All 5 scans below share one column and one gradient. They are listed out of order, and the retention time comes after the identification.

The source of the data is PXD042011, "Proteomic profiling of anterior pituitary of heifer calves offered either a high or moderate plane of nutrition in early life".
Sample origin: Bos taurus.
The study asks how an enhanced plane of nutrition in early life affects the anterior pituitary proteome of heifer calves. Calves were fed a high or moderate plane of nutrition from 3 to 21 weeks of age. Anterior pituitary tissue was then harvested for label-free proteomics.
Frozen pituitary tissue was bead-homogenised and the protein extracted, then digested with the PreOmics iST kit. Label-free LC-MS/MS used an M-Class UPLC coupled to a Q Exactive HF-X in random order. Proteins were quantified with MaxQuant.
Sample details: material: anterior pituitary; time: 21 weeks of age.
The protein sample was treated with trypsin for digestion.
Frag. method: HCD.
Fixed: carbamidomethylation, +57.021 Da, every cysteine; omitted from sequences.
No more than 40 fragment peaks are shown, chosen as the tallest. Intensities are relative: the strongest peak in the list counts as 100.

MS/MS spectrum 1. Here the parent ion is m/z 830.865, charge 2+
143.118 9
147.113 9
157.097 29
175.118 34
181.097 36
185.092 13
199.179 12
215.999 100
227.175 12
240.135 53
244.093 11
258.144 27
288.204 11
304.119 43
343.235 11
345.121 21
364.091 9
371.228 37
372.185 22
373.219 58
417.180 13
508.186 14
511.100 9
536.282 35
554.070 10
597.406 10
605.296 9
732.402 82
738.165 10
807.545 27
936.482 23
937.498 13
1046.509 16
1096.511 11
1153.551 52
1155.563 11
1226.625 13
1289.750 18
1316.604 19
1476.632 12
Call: SPCYGCGFPVYPTR, 99%
Matched peaks:
a2: 157.10
y1: 175.12
b2: 185.09
b3: 345.12
y3: 373.22
b4: 508.19
y4: 536.28
y6: 732.40
y8: 936.48
y9: 1096.51
y10: 1153.55
y11: 1316.60
y12: 1476.63
Retention time: 52.1 min

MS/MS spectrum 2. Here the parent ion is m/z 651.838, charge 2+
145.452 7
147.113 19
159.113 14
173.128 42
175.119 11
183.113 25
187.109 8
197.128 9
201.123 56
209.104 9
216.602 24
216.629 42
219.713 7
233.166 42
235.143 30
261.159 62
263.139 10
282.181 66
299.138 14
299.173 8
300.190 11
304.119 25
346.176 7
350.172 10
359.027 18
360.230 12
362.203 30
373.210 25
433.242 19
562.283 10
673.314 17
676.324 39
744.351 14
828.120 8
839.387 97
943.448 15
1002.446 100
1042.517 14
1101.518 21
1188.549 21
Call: LFVAQAGGADPEK, 99%
Matched peaks:
y1: 147.11
a2: 233.17
b2: 261.16
int VAQ: 299.17
b3: 360.23
y3: 373.21
y7: 673.31
y8: 744.35
y10: 943.45
y11: 1042.52
Likely also present: ISVYYNEATGGK, 2+, precursor 651.32. Ions: b2 201.12, b3 300.19, y4 362.20, y5 433.24, y6 562.28, y7 676.32, y8 839.39, y9 1002.45, y10 1101.52, y11 1188.55
Retention time: 31.5 min

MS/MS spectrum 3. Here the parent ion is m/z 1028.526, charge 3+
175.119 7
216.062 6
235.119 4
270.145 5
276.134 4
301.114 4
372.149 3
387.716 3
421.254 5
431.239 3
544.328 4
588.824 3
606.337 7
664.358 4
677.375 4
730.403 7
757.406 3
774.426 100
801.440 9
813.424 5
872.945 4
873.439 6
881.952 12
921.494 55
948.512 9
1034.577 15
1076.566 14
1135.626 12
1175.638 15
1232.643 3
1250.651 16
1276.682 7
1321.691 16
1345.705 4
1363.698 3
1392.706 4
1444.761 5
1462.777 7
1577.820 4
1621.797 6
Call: HPPVLWAFQVTSVDNAADTLFPAGQFVR, 99%
Matched peaks:
y1: 175.12
b2: 235.12
int FQ: 276.13
int DNA: 301.11
int DNAA: 372.15
y7(2+): 387.72
y3: 421.25
b4: 431.24
b5: 544.33
y5: 606.34
y6: 677.38
b6: 730.40
y7-NH3: 757.41
y7: 774.43
b7: 801.44
b16-H2O(2+): 872.95
b16-NH3(2+): 873.44
b16(2+): 881.95
y8: 921.49
b8: 948.51
y9: 1034.58
b9: 1076.57
y10: 1135.63
b10: 1175.64
y11-H2O: 1232.64
y11: 1250.65
b11: 1276.68
y12: 1321.69
b12-H2O: 1345.71
b13-H2O: 1444.76
b13: 1462.78
b14: 1577.82
y15: 1621.80
Retention time: 99.1 min

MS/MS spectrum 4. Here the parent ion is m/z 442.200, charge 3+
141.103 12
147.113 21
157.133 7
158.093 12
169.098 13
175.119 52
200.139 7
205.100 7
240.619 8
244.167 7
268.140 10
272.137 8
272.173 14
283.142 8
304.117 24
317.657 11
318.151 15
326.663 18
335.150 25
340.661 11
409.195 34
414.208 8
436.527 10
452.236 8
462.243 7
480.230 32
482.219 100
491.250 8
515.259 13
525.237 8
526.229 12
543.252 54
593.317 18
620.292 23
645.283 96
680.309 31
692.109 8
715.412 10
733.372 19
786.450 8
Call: QREEHYFCR, 99%
Matched peaks:
y1-NH3: 158.09
y1: 175.12
b2-NH3: 268.14
y2: 335.15
b5(2+): 340.66
b3: 414.21
precursor-NH3(3+): 436.53
y3: 482.22
a4: 515.26
b4-H2O: 525.24
b4-NH3: 526.23
b4: 543.25
y4: 645.28
b5: 680.31
Likely also present: RDHALLEEQSK, 3+, precursor 442.57. Ions: y1 147.11, b2 272.14, b3 409.20, b4 480.23, b5 593.32, y5 620.29, y6 733.37
Retention time: 14.5 min

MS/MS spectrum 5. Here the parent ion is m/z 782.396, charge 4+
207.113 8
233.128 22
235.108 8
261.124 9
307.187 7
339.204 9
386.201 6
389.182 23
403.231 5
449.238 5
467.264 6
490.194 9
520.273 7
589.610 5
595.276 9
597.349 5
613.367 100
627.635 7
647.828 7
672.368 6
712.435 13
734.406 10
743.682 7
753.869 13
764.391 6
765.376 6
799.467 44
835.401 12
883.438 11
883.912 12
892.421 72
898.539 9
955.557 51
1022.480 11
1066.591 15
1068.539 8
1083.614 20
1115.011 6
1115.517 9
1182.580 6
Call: LRQQAHKEESSPDYNPYQGVSVPLQQK, 99%
Matched peaks:
int PY-CO: 233.13
int PY: 261.12
y5(2+): 307.19
int PLQ: 339.20
y3-NH3: 386.20
int PYQ: 389.18
y3: 403.23
int PLQQ: 467.26
int PDYN: 490.19
b5: 597.35
y5: 613.37
b16(3+): 627.64
b11(2+): 647.83
y12(2+): 672.37
y6: 712.44
b6: 734.41
b19(3+): 743.68
b13(2+): 753.87
y7: 799.47
b14(2+): 835.40
b15-NH3(2+): 883.91
b15(2+): 892.42
y8: 898.54
y9: 955.56
b17(2+): 1022.48
y10-NH3: 1066.59
y10: 1083.61
b19(2+): 1115.01
Likely also present: AYFNGQSYIASSQK, 2+, precursor 782.38. Ions: b2 235.11, y4 449.24, y5 520.27, y10 1068.54, b10 1115.52, y11 1182.58
Retention time: 37.7 min